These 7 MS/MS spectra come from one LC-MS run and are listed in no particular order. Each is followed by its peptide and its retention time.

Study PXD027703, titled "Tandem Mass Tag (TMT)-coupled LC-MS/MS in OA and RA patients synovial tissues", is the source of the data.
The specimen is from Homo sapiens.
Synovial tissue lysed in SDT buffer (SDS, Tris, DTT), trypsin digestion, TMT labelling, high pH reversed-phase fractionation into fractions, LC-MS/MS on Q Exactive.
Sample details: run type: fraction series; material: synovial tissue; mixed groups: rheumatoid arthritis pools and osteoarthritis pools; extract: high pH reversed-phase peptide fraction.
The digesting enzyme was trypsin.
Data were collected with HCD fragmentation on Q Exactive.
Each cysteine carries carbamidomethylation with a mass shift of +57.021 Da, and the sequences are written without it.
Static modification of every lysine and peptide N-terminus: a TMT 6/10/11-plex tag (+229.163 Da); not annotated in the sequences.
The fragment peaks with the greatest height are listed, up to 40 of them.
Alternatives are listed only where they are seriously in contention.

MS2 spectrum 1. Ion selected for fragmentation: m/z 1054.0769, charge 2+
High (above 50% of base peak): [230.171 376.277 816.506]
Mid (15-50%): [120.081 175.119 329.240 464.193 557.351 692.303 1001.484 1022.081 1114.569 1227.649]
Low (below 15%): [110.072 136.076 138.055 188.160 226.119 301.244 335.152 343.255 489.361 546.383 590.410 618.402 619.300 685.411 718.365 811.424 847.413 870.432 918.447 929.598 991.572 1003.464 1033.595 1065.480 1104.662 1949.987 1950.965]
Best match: MEEVEAM(ox)LLPETLK (99%)
Fragment ions: cleaved tag (230.17); y(1) (376.28); y(2) (489.36); y(3) (590.41); b(3) (619.30); b(4) (718.37); y(5) (816.51); b(5) (847.41); b(6) (918.45); y(6) (929.60); b(7)-CH4SO (1001.48); precursor-CH4SO²⁺ (1022.08); b(7) (1065.48); b(8)-CH4SO (1114.57); b(9)-CH4SO (1227.65)
Retention time: 49.8 min

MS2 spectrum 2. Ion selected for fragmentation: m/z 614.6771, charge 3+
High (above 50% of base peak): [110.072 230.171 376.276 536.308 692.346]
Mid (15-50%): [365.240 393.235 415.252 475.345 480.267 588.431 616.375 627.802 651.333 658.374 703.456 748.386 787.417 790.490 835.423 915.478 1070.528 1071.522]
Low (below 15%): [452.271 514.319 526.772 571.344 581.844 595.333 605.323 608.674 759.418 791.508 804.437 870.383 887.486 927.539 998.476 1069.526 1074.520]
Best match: GQVGSEQHSDIVK (99%)
Fragment ions: immonium H (110.07); cleaved tag (230.17); y(1) (376.28); b(2) (415.25); y(2) (475.35); b(3) (514.32); b(8)²⁺ (526.77); b(4) (571.34); y(3) (588.43); precursor-H2O³⁺ (608.67); b(10)²⁺ (627.80); b(5) (658.37); y(4) (703.46); a(6) (759.42); b(6) (787.42); y(5) (790.49); a(7) (887.49); b(7) (915.48); y(6) (927.54)
Retention time: 16.0 min

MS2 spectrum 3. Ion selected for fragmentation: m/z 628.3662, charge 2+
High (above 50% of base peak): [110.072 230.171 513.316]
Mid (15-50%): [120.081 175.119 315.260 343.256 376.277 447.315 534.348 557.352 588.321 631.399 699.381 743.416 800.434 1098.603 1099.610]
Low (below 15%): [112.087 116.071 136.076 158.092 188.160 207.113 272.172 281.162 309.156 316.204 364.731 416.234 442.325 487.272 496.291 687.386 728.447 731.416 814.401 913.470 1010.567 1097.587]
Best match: LVDADGPLAR (99%)
Fragment ions: immonium R-NH3 (112.09); y(1)-NH3 (158.09); y(1) (175.12); cleaved tag (230.17); a(1) (315.26); b(1) (343.26); b(2) (442.33); y(5)-NH3 (496.29); y(5) (513.32); b(3) (557.35); y(7) (699.38); b(5) (743.42); b(6) (800.43); y(8) (814.40); y(9) (913.47); b(8) (1010.57)
Looks chimeric with: GEATVSFDDPPSAK, 3+, precursor 627.00. Ions: y(1) (376.28); b(2) (416.23); y(2) (447.32); b(3) (487.27); y(3) (534.35); b(4) (588.32); y(4) (631.40); b(5) (687.39)
Retention time: 28.1 min

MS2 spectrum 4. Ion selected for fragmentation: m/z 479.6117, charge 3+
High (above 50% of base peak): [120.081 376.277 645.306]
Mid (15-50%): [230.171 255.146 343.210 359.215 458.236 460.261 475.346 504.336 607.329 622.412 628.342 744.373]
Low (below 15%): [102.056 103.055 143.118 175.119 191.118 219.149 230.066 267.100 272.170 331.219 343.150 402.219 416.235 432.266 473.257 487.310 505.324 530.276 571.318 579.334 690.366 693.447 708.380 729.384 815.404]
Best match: DGAGDVAFVK (99%)
Fragment ions: immonium F (120.08); cleaved tag (230.17); y(1) (376.28); b(2) (402.22); b(3) (473.26); y(2) (475.35); b(4) (530.28); y(3) (622.41); b(5) (645.31); y(4) (693.45); b(6) (744.37); b(7) (815.40)
Looks chimeric with: ETFTTGLDAPR, 3+, precursor 479.59. Ions: y(1) (175.12); y(2) (272.17); y(3) (343.21); y(4) (458.24); b(2) (460.26); y(5) (571.32); b(3) (607.33); y(6) (628.34); b(4) (708.38)
Retention time: 28.6 min

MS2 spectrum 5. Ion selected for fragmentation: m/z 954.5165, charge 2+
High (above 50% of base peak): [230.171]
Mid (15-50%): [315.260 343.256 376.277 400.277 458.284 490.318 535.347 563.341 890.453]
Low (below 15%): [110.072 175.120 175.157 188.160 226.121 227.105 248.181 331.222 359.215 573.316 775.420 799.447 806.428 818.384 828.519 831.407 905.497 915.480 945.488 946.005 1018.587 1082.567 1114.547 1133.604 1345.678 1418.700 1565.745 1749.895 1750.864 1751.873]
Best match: IGYPDDIVSNDNK (99%)
Fragment ions: cleaved tag (230.17); a(1) (315.26); b(1) (343.26); y(1) (376.28); b(2) (400.28); y(2) (490.32); a(3) (535.35); b(3) (563.34); b(5) (775.42); y(5) (806.43); b(6) (890.45); y(6) (905.50); precursor-H2O²⁺ (945.49); precursor-NH3²⁺ (946.01); y(7) (1018.59); y(8) (1133.60); y(10) (1345.68); b(11) (1418.70); y(12) (1565.75)
Retention time: 32.9 min

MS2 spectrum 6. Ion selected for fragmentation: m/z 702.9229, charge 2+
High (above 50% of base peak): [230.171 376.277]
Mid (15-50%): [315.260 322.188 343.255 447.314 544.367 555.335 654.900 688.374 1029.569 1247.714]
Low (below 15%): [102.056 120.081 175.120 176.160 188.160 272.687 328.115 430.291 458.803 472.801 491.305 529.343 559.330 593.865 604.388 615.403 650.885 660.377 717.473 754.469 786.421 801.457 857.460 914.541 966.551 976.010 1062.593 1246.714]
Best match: LSEELLDK (99%)
Fragment ions: immonium E (102.06); cleaved tag (230.17); a(1) (315.26); b(1) (343.26); y(1) (376.28); b(2) (430.29); y(2) (491.31); b(3) (559.33); y(3) (604.39); a(4) (660.38); b(4) (688.37); y(4) (717.47); b(5) (801.46); b(6) (914.54); b(7) (1029.57); y(7) (1062.59)
Retention time: 37.8 min

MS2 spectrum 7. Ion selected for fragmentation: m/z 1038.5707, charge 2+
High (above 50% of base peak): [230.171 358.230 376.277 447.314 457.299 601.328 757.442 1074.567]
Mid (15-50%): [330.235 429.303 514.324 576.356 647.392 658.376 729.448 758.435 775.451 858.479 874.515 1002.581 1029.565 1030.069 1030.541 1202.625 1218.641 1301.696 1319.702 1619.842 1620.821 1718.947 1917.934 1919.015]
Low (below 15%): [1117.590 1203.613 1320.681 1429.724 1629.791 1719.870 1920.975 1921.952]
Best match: QVGSGVTTDQVQAEAK (99%)
Fragment ions: cleaved tag (230.17); a(1) (330.24); b(1) (358.23); y(1) (376.28); a(2) (429.30); y(2) (447.31); b(2) (457.30); b(3) (514.32); y(3) (576.36); y(9)-NH3²⁺ (601.33); y(4) (647.39); b(5) (658.38); a(6) (729.45); b(6) (757.44); y(5)-NH3 (758.44); y(5) (775.45); b(7) (858.48); y(6) (874.52); y(7) (1002.58); precursor-H2O²⁺ (1029.57); precursor-NH3²⁺ (1030.07); b(9) (1074.57); y(8) (1117.59); b(10) (1202.63); y(9) (1218.64); b(11) (1301.70); y(10) (1319.70); y(14) (1619.84)
Retention time: 22.1 min